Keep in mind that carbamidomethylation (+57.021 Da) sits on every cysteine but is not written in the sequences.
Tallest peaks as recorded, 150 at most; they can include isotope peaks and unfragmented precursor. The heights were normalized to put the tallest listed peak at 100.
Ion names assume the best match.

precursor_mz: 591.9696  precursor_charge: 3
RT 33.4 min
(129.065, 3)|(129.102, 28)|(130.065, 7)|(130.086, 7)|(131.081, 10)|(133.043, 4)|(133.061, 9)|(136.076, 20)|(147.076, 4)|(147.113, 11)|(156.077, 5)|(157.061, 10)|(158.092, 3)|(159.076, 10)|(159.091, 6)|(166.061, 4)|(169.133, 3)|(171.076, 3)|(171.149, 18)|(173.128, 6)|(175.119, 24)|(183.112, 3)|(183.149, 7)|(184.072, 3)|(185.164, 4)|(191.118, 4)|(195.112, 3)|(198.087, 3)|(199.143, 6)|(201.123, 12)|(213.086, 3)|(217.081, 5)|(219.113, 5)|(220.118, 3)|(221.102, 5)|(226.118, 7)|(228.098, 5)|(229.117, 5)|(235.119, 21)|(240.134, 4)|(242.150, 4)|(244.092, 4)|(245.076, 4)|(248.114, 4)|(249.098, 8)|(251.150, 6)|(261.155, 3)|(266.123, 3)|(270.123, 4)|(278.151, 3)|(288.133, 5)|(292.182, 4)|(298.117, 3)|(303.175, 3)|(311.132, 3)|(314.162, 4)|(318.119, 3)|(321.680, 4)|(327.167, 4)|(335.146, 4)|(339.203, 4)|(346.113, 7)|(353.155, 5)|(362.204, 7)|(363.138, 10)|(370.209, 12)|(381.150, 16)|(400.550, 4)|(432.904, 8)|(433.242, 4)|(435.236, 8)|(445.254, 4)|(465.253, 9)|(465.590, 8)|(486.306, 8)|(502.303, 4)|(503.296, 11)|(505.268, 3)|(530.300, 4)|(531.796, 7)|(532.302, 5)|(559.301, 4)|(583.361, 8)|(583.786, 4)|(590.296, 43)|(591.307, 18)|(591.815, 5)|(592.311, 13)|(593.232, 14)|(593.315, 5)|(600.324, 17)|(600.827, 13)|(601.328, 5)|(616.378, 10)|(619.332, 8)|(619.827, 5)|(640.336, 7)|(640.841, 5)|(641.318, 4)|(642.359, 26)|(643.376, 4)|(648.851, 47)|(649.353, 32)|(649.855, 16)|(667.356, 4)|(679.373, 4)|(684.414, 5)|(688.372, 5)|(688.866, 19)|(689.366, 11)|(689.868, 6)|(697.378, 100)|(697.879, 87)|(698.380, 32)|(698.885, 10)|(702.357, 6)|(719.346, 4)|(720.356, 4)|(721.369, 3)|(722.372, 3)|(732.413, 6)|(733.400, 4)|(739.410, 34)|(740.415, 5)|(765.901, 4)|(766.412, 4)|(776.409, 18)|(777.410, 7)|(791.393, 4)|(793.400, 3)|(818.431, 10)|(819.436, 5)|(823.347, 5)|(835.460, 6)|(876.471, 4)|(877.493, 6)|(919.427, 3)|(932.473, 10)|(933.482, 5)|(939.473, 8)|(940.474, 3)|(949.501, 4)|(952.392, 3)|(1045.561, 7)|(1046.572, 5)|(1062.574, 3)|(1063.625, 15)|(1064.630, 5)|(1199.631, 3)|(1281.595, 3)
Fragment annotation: 136.076 (imm(Y)) | 158.092 (y1-17) | 175.119 (y1) | 244.092 (b2) | 288.133 (b5^2) | 353.155 (a3) | 363.138 (b3-18) | 381.150 (b3) | 435.236 (y3) | 445.254 (int(PPHL)) | 465.253 (y11^3) | 465.590 (y11^3 13C) | 531.796 (y8^2) | 532.302 (y8^2 13C) | 559.301 (int(PPHLN)) | 600.324 (y9^2) | 600.827 (y9^2 13C) | 601.328 (y9^2 13C2) | 640.336 (y10-17^2) | 640.841 (y10-17^2 13C) | 648.851 (y10^2) | 649.353 (y10^2 13C) | 649.855 (y10^2 13C2) | 688.866 (y11-17^2) | 689.366 (y11-17^2 13C) | 689.868 (y11-17^2 13C2) | 697.378 (y11^2) | 697.879 (y11^2 13C) | 698.380 (y11^2 13C2) | 698.885 (y11^2 13C3) | 765.901 (y12^2) | 791.393 (b13-18^2) | 818.431 (y6-17) | 819.436 (y6-17 13C) | 835.460 (y6) | 932.473 (y7-17) | 933.482 (y7-17 13C) | 949.501 (y7) | 1045.561 (y8-17) | 1046.572 (y8-17 13C)
Best match: DQHPPHLNPFRPYR - 99%
Monoisotopic mass: 1772.8859 Da | Neutral mass: 1772.887 Da | Stretches of unproven order: D1-Q2, P9-R11, P12-Y13

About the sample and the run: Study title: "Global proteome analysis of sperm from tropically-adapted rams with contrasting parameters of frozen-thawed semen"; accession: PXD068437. The sample was taken from Ovis aries. Washed sperm lysed in urea buffer, acetone-precipitated, reduced with DTT, alkylated with iodoacetamide, trypsin digested, C18 desalted; nano-UHPLC C18 with 170 min gradient, Q Exactive Plus, positive-mode DDA top-20 HCD, technical duplicates. Experimental condition: strain: hair sheep. Enzyme: trypsin. The instrument was Q Exactive Plus.